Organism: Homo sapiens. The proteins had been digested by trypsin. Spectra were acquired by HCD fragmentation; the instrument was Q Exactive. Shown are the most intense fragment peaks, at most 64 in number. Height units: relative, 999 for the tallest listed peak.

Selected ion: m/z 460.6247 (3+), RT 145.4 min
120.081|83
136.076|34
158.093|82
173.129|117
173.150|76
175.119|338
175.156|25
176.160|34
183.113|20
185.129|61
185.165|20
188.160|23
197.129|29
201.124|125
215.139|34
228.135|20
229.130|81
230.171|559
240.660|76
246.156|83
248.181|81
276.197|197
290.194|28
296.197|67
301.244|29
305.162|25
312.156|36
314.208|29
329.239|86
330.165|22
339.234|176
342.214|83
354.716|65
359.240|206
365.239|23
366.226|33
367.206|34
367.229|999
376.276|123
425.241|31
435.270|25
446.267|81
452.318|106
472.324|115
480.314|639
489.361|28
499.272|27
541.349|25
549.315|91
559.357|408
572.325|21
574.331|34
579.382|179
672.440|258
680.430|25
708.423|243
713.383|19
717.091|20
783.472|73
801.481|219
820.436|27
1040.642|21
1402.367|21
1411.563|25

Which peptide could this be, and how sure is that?
(+229.16)-HLVELSILAR - 99%

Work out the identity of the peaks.
175.12 y(1)
246.16 y(2)
359.24 y(3)
472.32 y(4)
559.36 y(5)
672.44 y(6)
801.48 y(7)
367.23 b(1)
480.31 b(2)
240.66 b(2)^2+
579.38 b(3)
290.19 b(3)^2+
708.42 b(4)
354.72 b(4)^2+
158.09 y(1)-NH3
229.13 y(2)-NH3
342.21 y(3)-NH3
541.35 y(5)-H2O
783.47 y(7)-H2O
339.23 a(1)
452.32 a(2)
680.43 a(4)
173.13 LS-CO internal
183.11 LS-H2O internal
185.13 LA internal
201.12 LS internal
296.20 LSI-H2O internal
312.16 ELS-H2O internal
314.21 LSI internal
330.17 ELS internal
230.17 cleaved tag

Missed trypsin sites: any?
No.